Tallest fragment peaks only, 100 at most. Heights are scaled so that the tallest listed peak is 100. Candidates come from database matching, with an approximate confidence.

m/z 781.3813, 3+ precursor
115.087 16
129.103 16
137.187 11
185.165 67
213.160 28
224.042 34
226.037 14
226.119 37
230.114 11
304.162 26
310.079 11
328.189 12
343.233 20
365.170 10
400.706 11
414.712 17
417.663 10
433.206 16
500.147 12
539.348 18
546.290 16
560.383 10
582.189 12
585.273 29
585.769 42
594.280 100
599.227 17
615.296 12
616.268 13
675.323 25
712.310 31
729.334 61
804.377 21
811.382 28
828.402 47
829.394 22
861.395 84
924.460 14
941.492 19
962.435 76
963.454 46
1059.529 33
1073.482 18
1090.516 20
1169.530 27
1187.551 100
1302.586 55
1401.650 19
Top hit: IVGGCANNVLVDPQTGEELEER
Match probability: 99%
Mods: none; Molecular formula: C97H160N28O37S; Calculated monoisotopic mass: 2341.1220 Da; Mass error: +0.0 ppm; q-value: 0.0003; Protein: Glu/Leu/Phe/Val dehydrogenase (CPZ25_019405, A0A4P9CF56); Protein positions: 252-273; Precursor neutral mass: 2341.122 Da; Order not shown by the fragments: I1-V2, G3-N7, E21-R22
What each peak is:
* 185.17 = a2
* 213.16 = b2
* 226.12 = int. PQ
* 230.11 = int. QT
* 304.16 = y2
* 328.19 = int. LVD
* 433.21 = y3
* 546.29 = y4
* 585.27 = y10-H2O++
* 585.77 = y10-NH3++
* 594.28 = y10++
* 615.30 = b7
* 675.32 = y5
* 712.31 = b8-NH3
* 729.33 = b8
* 804.38 = y6
* 811.38 = b9-NH3
* 828.40 = b9
* 861.40 = y7
* 924.46 = b10-NH3
* 941.49 = b10
* 962.44 = y8
* 1073.48 = y9-NH3
* 1090.52 = y9
* 1169.53 = y10-H2O
* 1187.55 = y10
* 1302.59 = y11
* 1401.65 = y12

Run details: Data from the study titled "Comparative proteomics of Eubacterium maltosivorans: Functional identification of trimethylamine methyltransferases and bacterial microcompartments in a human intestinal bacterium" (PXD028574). The sample was sourced from Eubacterium maltosivorans. Digested with trypsin. Peptides were fragmented with HCD and the spectra were recorded on Orbitrap Exploris 480.